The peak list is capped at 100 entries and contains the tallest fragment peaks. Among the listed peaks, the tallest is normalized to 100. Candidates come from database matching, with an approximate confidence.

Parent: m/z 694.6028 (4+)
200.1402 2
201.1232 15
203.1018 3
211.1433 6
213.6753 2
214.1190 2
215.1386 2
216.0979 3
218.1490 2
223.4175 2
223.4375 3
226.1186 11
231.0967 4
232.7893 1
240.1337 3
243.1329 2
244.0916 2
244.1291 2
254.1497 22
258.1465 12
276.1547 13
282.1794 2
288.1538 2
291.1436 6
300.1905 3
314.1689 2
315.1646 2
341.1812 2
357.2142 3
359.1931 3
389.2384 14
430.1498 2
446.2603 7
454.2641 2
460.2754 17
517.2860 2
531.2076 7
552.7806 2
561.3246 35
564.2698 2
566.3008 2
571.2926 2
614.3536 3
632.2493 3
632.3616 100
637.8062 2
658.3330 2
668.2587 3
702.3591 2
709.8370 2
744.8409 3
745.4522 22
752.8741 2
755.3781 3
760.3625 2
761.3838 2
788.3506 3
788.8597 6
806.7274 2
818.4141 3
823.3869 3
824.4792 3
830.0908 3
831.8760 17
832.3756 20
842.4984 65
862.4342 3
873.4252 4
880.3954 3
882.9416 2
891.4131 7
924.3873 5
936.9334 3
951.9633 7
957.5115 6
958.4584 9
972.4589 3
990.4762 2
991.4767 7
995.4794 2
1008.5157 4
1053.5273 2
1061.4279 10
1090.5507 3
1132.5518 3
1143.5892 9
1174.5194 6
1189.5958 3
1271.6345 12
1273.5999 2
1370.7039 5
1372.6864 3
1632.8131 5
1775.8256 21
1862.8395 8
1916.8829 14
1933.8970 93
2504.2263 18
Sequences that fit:
1. ASLSSSQVLHQQHTGAGEDPLATALEK 0.99
PTMs: none; Chemical formula: C117H191N35O43; Calculated mass: 2774.3835 Da; Matched intensity: 70%; Observed mass: 2774.382 Da; Stretches of unproven order: A1-L3, S5-V8, H10-Q12, G15-A16, G17-E18, E26-K27
Interpreted peaks:
201.1232  internal SL
211.1433  internal PL
215.1386  internal LE-CO
216.0979  internal SQ
226.1186  internal ATA-H2O
243.1329  internal LE
244.1291  internal ATA
254.1497  b3-H2O
258.1465  y2-H2O
276.1547  y2
282.1794  internal PLA
288.1538  internal SLS
314.1689  internal ALE
315.1646  internal SQV
341.1812  b4-H2O
357.2142  internal LATA
359.1931  b4
389.2384  y3
454.2641  internal PLATA
460.2754  y4
561.3246  y5
614.3536  y6-H2O
632.3616  y6
702.3591  b13^2
745.4522  y7
752.8741  b14^2
755.3781  y15^2
824.4792  y8-H2O
842.4984  y8
951.9633  y18^2
957.5115  y9
958.4584  b19-H2O^2
1008.5157  y19^2
1143.5892  y11
1271.6345  y13
1372.6864  y14
1632.8131  b16
1916.8829  b19-NH3
1933.8970  b19
2504.2263  y24

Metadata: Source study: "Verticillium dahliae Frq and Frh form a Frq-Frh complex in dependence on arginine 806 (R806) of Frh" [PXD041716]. Source organism: Verticillium dahliae JR2. Sample details: strain: JR2; material: mycelium; medium: simulated xylem medium; time: 2 days; extract: GFP pull-down eluate. Enzyme used for proteolysis: trypsin. Instrument | Q Exactive HF. Peaks come from MaxQuant's processed lists, in which most multiply charged fragments are given as 1+.